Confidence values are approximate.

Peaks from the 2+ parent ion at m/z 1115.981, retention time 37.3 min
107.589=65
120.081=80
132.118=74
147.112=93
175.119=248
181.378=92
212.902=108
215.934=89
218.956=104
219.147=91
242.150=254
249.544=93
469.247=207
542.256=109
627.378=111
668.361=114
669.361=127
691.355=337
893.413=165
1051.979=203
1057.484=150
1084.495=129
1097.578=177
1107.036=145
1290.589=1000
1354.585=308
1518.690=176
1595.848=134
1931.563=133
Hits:
* LQMEM[+15.9949]DLPHYSDANFTM[+15.9949]R: 35%
* LQM[+15.9949]EMDLPHYSDANFTM[+15.9949]R: 20%
* something else: 45%
Assignments under the best match: 175.119 = y1 | 1354.585 = y11 | 242.150 = b2 | 691.355 = y6-CH4SO | 893.413 = y8-CH4SO | 1290.589 = y11-CH4SO | 1518.690 = y13-CH4SO | 120.081 = immonium F

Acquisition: The sample was sourced from Prevotella intermedia ATCC 25611 = DSM 20706. The sample: strain: ATCC 25611; medium: brain-heart infusion and tryptic soy broth with hemin, vitamin K and cysteine; time: 24 h growth. The proteins underwent trypsin digestion. Data acquired on Orbitrap Fusion Lumos.